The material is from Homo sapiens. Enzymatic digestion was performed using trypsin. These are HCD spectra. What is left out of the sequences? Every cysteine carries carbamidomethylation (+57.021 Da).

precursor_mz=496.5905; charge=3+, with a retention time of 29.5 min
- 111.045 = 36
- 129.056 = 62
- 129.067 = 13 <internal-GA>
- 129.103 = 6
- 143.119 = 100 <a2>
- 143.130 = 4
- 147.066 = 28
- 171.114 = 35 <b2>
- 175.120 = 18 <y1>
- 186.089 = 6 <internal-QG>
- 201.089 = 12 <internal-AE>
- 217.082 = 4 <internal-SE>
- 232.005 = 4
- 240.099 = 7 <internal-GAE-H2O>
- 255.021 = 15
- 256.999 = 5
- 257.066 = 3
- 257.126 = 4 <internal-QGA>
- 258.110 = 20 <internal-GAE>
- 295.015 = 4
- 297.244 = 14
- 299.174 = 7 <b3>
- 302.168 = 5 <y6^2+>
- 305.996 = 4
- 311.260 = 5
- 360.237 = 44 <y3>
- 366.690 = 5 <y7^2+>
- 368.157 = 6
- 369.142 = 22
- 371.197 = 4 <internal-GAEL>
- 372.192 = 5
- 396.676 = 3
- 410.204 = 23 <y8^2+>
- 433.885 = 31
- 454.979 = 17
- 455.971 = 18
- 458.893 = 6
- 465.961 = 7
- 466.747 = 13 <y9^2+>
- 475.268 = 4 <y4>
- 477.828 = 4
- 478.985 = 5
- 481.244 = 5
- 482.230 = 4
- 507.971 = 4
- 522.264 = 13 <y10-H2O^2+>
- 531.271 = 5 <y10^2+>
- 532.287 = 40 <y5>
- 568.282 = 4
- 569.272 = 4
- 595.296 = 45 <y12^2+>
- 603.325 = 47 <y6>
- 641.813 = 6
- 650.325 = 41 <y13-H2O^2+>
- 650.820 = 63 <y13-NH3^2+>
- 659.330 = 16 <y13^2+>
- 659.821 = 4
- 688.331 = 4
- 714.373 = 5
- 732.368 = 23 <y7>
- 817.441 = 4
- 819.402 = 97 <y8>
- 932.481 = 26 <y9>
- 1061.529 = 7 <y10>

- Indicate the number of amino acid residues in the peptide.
  15 amino acid residues.

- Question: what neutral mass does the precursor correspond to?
  By the relation M = (m/z − 1.00728) × 3, M is 1486.750 Da.

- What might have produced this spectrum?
  AVQGAELSEAGN[Deamidated]GKR
ID confidence: 0.99

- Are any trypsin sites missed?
  Missed sites: 1, after K14.

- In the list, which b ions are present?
  b2 and b3.